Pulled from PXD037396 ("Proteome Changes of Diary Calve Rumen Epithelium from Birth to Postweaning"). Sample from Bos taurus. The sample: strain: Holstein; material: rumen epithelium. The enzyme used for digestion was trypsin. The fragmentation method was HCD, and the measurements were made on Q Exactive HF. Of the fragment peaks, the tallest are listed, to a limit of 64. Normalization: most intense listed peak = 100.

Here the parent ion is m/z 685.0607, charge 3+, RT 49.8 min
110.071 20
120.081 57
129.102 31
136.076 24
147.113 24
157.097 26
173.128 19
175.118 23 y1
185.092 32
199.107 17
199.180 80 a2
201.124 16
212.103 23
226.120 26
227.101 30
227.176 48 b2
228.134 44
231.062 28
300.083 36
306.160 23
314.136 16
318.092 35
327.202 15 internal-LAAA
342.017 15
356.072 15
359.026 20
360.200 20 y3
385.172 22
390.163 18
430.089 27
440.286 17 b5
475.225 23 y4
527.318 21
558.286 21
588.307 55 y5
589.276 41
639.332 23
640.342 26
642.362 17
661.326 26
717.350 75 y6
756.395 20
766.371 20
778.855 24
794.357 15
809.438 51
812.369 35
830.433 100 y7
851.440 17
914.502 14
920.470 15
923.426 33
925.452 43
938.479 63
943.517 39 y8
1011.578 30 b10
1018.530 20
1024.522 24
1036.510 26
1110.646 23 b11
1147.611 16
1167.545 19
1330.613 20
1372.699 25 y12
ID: ILAAAIKN[Deamidated]SQVILEIDNAR 80% or ILAAAIKNSQ[Deamidated]VILEIDNAR 15%
Same sequence; the site is what is uncertain.
Protein: KRT15 protein (KRT15, Q17QL7) | Location: 165-183 | Taxon: Bos taurus | Precursor neutral mass: 2052.160 Da